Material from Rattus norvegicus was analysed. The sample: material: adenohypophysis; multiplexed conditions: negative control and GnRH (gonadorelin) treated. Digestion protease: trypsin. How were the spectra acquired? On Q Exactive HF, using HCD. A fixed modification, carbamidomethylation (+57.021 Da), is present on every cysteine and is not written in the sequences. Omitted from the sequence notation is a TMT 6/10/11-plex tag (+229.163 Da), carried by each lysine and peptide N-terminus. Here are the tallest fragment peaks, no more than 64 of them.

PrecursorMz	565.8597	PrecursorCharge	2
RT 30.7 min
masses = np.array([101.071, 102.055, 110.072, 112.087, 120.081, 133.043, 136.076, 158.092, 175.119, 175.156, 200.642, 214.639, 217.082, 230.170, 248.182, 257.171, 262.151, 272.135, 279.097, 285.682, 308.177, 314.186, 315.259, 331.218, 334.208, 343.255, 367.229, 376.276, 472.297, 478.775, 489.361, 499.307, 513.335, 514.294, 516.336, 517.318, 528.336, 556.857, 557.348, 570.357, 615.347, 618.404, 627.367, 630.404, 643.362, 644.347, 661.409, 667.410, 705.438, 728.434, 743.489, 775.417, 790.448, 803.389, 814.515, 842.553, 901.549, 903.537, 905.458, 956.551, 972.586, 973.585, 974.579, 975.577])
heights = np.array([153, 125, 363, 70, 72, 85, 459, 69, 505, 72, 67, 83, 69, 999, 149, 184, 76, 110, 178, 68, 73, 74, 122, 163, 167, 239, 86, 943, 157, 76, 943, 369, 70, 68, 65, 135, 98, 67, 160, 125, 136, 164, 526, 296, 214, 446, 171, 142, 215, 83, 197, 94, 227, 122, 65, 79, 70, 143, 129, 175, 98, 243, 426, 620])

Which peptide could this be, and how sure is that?
  SSIIIVNR (confidence 99%)

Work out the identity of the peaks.
230.170: tag ion | 175.119: y1 | 499.307: b3-H2O | 630.404: b4 | 743.489: b5 | 557.348: parent-NH3^2+ | 517.318: b3 | 272.135: y2-NH3 | 842.553: b6 | 112.087: immonium R-NH3 | 158.092: y1-NH3 | 556.857: parent-H2O^2+ | 814.515: y7

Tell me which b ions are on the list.
b3, b4, b5 and b6.

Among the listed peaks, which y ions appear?
y1 and y7.

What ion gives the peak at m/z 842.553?
m/z 842.553 is b6: the first 6 residues (SSIIIV), charge 1+.